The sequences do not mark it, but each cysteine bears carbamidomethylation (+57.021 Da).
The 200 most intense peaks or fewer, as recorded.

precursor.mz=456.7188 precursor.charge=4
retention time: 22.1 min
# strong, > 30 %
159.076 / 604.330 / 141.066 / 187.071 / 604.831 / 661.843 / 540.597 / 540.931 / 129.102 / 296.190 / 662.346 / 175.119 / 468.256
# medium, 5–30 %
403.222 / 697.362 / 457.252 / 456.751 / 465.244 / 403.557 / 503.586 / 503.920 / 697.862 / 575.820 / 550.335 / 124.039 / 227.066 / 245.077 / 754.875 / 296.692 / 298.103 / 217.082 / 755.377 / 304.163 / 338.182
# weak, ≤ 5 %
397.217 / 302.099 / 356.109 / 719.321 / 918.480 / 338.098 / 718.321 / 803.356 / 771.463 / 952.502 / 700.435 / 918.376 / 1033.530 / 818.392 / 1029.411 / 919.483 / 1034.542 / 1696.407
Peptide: GEEDADGSKTQDLFRR (very high, 99%)
Precursor error: +0.8 ppm; Protein's organism: Homo sapiens; Measured neutral mass: 1822.846 Da
Marked peaks: y1 = 175.119, y4^2 = 296.190, y7^2 = 468.256, y9^2 = 575.820, y10^2 = 604.330, y10^3 = 403.222, y11^2 = 661.843, y12^2 = 697.362, y12^3 = 465.244, y13^2 = 754.875, y13^3 = 503.586, b2 = 187.071, y7-NH3 = 918.480, b3-H2O = 298.103, a2 = 159.076, ED-CO internal = 217.082, ED-H2O internal = 227.066, ED internal = 245.077, DAD internal = 302.099, y4^2 13C = 296.692, y10^3 13C = 403.557, y13^3 13C = 503.920, y10^2 13C = 604.831, y11^2 13C = 662.346, y12^2 13C = 697.862, y13^2 13C = 755.377, y7-NH3 13C = 919.483

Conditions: Sample source (organism): Homo sapiens. Digestion enzyme: trypsin. The spectra were recorded with HCD fragmentation.